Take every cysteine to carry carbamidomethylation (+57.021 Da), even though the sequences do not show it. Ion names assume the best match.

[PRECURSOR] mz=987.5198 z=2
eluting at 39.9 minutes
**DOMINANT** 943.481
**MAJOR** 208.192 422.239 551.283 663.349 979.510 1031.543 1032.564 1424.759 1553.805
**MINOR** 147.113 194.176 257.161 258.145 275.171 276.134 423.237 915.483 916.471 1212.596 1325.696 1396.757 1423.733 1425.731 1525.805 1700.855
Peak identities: y1 +K 147.11 | y2 +Q 275.17 | y3 +F 422.24 | y4 +E 551.28 | y9 1031.54 | b8 943.48 | y2-H2O 257.16 | y2-NH3 258.15 | a8 915.48
Assignment: IRSENLTEPGNIVEFQK
P(correct): 90%
Precursor mass error: +1.6 ppm | Explained intensity: 39% | Bonds covered: 5 of 16 | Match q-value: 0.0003 | Protein: ABC transporter substrate-binding protein (RAM_12015, A0A9R0NUI9) | Protein's organism: Amycolatopsis mediterranei | Measured neutral mass: 1973.025 Da

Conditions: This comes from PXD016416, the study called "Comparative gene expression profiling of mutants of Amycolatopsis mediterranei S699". Material from Amycolatopsis mediterranei S699 was analysed. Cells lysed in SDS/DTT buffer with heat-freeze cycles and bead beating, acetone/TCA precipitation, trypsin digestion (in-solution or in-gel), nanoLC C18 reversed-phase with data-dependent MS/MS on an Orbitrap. The sample: material: cells. Digestion of the proteins employed trypsin. Source instrument: Q Exactive.